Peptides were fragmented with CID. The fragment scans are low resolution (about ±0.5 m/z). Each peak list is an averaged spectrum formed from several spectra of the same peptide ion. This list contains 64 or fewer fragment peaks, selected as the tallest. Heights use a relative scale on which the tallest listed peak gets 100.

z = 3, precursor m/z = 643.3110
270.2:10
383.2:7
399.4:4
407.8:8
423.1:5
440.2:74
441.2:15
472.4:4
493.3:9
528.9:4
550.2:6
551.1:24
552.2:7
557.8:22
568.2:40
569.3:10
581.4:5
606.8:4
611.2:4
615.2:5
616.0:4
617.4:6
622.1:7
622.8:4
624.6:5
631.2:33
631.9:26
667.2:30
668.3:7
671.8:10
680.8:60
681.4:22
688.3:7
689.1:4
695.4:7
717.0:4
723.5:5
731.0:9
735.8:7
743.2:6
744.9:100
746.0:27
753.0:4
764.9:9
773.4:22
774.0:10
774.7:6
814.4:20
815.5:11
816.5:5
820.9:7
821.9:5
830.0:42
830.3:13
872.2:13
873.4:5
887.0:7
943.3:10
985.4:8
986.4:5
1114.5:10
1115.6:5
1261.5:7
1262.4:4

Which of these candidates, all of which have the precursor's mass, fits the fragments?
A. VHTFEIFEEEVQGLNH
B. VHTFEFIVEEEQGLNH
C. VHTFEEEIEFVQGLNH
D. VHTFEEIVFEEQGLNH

C = VHTFEEEIEFVQGLNH. How many b and y ions match? 12 for A, 11 for B, 23 for C and 12 for D.

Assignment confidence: 99%
Peak labels: y2+ at 270.2, y3+ at 383.2, y7++ at 407.8, y4-NH3+ at 423.1, y4+ at 440.2, y4+ iso1 at 441.2, y8++ at 472.4, b8++ at 493.3, y9++ at 528.9, y5-H2O+ at 550.2, y5-NH3+ at 551.1, y5-NH3+ iso1 at 552.2, b9++ at 557.8, y5+ at 568.2, y5+ iso1 at 569.3, b10++ at 631.2, y6+ at 667.2, y6+ iso1 at 668.3, b11-H2O++ at 671.8, b11++ at 680.8, b6+ at 743.2, b12++ at 744.9, b13++ at 773.4, y7+ at 814.4, y7+ iso1 at 815.5, b14++ at 830.0, b7+ at 872.2, b15++ at 887.0, y8+ at 943.3, b8+ at 985.4, b8+ iso1 at 986.4, b9+ at 1114.5, b9+ iso1 at 1115.6, b10+ at 1261.5, b10+ iso1 at 1262.4